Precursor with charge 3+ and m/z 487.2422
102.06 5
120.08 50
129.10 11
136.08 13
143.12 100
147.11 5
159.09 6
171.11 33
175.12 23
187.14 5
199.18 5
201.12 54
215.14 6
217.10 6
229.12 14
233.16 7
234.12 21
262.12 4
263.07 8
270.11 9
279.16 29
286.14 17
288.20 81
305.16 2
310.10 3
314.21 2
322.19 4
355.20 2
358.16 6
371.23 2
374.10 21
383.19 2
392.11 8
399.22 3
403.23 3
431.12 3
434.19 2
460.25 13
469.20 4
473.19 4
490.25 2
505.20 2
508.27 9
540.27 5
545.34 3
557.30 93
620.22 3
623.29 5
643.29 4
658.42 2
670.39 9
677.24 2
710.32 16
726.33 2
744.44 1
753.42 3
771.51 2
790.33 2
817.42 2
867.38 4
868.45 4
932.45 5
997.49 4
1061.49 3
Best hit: GLDIEDM[Oxidation]LPGDLR
Confidence: near certain, 99%
Matched intensity: 73%
Backbone bonds with an ion: 11 of 12
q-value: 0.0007
Taxon: Capra hircus
Order taken from the database: G1-L2
What each peak is: Imm-E (102.06), a2 (143.12), b2 (171.11), y1 (175.12), int(LD-CO) (201.12), int(LD) (229.12), int(DM[Oxidation]) (263.07), int(PGD) (270.11), y5++ (279.16), b3 (286.14), y2 (288.20), int(DIE) (358.16), a4 (371.23), int(EDM[Oxidation]-H2O) (374.10), int(LPGD) (383.19), int(EDM[Oxidation]) (392.11), b4 (399.22), y3 (403.23), y4 (460.25), int(DIED) (473.19), int(IEDM[Oxidation]) (505.20), y5-NH3 (540.27), y5 (557.30), b6 (643.29), y6 (670.39), b7-CH4SO (726.33), y7-CH4SO (753.42), b7 (790.33), y7 (817.42), y8-CH4SO (868.45), y8 (932.45), y9 (1061.49)

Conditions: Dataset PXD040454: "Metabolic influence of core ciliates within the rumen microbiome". In terms of species, the sample is from Capra hircus. The sample: material: rumen fluid. The digesting enzyme was trypsin. What were the spectra measured on? Q Exactive HF.